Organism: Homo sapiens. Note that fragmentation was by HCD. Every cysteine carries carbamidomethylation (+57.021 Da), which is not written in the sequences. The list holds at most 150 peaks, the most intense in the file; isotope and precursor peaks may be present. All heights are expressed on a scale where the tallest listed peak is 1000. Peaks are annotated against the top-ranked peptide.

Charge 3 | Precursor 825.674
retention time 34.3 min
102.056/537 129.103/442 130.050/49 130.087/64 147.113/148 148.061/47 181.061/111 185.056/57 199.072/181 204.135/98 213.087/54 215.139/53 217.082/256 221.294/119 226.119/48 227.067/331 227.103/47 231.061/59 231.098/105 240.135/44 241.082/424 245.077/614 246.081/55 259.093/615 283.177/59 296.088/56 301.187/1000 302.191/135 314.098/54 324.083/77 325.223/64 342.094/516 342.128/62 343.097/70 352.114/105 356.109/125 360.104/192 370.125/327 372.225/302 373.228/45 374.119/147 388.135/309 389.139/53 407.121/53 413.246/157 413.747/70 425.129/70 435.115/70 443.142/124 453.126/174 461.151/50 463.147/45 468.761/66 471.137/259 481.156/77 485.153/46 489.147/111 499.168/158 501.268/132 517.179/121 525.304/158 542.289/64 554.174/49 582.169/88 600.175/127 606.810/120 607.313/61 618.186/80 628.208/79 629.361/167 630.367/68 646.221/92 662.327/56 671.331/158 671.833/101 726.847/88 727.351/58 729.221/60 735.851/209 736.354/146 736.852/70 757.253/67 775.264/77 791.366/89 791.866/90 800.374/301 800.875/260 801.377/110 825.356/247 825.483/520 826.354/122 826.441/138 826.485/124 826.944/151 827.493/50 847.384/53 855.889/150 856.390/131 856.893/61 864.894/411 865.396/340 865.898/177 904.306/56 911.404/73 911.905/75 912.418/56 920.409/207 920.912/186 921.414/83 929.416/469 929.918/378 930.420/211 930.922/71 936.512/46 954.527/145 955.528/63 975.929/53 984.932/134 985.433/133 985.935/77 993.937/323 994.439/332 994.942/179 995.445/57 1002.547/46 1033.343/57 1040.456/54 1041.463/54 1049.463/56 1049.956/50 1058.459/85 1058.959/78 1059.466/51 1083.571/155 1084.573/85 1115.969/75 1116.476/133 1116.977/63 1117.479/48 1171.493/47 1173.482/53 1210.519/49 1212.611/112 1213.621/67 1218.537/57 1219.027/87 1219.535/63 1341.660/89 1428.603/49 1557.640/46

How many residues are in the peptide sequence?
Number of residues: 21.

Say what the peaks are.
102.06 = a1 | 129.10 = y1-H2O | 130.09 = y1-NH3 | 147.11 = y1 | 204.14 = y2 | 217.08 = a2 | 226.12 = internal APG | 227.07 = b2-H2O | 227.10 = internal EP | 231.06 = internal DD | 231.10 = internal EE-CO | 241.08 = internal EE-H2O | 245.08 = b2 | 246.08 = b2 iso1 | 259.09 = internal EE | 283.18 = y3-H2O | 301.19 = y3 | 302.19 = y3 iso1 | 325.22 = internal PVK | 342.09 = b3-H2O | 343.10 = b3-H2O iso1 | 356.11 = internal DEE-H2O | 360.10 = b3 | 370.13 = internal EEE-H2O | 372.23 = y4 | 373.23 = y4 iso1 | 374.12 = internal DEE | 388.14 = internal EEE | 389.14 = internal EEE iso1 | 413.25 = y8^2 | 413.75 = y8^2 iso1 | 461.15 = a4 | 468.76 = y9-H2O^2 | 471.14 = b4-H2O | 489.15 = b4 | 501.27 = y5 | 517.18 = internal EEEE | 525.30 = internal PVKEA | 542.29 = y10^2 | 600.18 = b5-H2O | 606.81 = y11^2 | 607.31 = y11^2 iso1 | 618.19 = b5 | 629.36 = y6 | 630.37 = y6 iso1 | 662.33 = y12-H2O^2 | 671.33 = y12^2 | 671.83 = y12^2 iso1 | 726.85 = y13-H2O^2 | 727.35 = y13-H2O^2 iso1 | 729.22 = b6-H2O | 735.85 = y13^2 | 736.35 = y13^2 iso1 | 736.85 = y13^2 iso2 | 791.37 = y14-H2O^2 | 791.87 = y14-H2O^2 iso1 | 800.37 = y14^2 | 800.88 = y14^2 iso1 | 801.38 = y14^2 iso2 | 855.89 = y15-H2O^2 | 856.39 = y15-H2O^2 iso1 | 856.89 = y15-H2O^2 iso2 | 864.89 = y15^2 | 865.40 = y15^2 iso1 | 865.90 = y15^2 iso2 | 920.41 = y16-H2O^2 | 920.91 = y16-H2O^2 iso1 | 921.41 = y16-H2O^2 iso2 | 929.42 = y16^2 | 929.92 = y16^2 iso1 | 930.42 = y16^2 iso2 | 930.92 = y16^2 iso3 | 936.51 = y9-H2O | 954.53 = y9 | 955.53 = y9 iso1 | 984.93 = y17-H2O^2 | 985.43 = y17-H2O^2 iso1 | 985.94 = y17-H2O^2 iso2 | 993.94 = y17^2 | 994.44 = y17^2 iso1 | 994.94 = y17^2 iso2 | 995.45 = y17^2 iso3 | 1049.46 = y18-H2O^2 | 1049.96 = y18-H2O^2 iso1 | 1058.46 = y18^2 | 1058.96 = y18^2 iso1 | 1059.47 = y18^2 iso2 | 1083.57 = y10 | 1084.57 = y10 iso1 | 1115.97 = y19^2 | 1116.48 = y19^2 iso1 | 1116.98 = y19^2 iso2 | 1117.48 = y19^2 iso3 | 1173.48 = y20^2 | 1212.61 = y11 | 1213.62 = y11 iso1 | 1341.66 = y12

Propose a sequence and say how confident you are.
EDDEEEEEEEEEEPVKEAPGK [99%]

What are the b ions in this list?
b2, b3, b4 and b5.